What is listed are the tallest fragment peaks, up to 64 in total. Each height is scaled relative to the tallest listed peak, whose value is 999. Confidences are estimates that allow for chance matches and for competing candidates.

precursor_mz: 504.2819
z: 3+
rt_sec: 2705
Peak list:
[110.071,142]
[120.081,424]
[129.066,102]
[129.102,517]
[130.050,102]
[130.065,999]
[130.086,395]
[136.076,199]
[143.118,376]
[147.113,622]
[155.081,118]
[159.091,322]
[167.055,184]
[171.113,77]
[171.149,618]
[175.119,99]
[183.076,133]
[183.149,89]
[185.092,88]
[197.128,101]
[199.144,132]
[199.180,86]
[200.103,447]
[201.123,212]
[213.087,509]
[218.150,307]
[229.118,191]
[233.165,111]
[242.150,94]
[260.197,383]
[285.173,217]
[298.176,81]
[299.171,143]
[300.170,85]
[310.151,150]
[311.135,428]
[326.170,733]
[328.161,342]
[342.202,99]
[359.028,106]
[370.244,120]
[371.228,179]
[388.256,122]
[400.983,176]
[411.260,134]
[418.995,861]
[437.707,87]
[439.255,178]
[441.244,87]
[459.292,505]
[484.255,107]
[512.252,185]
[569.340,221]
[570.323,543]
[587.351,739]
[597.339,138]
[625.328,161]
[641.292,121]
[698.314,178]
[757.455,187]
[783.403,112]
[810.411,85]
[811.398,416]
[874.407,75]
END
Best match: IPDLWEGIQAQIK, 99%
Modified residues: none
Explained intensity: 48%
Backbone bonds with an ion: 10 of 12
Taxon: Coprothermobacter proteolyticus
Precursor neutral mass: 1509.824 Da
Fragment annotation: y5 (587.351); b3 (326.170); y1 (147.113); y5-NH3 (570.323); y1-H2O (129.102); y4 (459.292); b7 (811.398); y1-NH3 (130.086); y2 (260.197); QAQ internal (328.161); imm. W (159.091); y7 (757.455); PDLW internal (512.252); y3-NH3 (371.228); b4 (439.255); PDLWEG internal (698.314); b5 (625.328); GIQ internal (299.171); a5 (597.339); a4 (411.260); y3 (388.256); PDLWE internal (641.292); y3-H2O (370.244); a7 (783.403); a2 (183.149); IQAQ internal (441.244); a3 (298.176)

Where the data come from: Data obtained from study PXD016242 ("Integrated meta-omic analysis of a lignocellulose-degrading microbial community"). Experimental condition: organism: SEM1b microbial consortium (Ruminiclostridium thermocellum, Coprothermobacter proteolyticus, Methanothermobacter thermautotrophicus and others); material: cells from culture; medium: spruce cellulose medium; time: 13 h. The peptides result from digestion with trypsin. Instrument used: Q Exactive. Fragmentation used: HCD.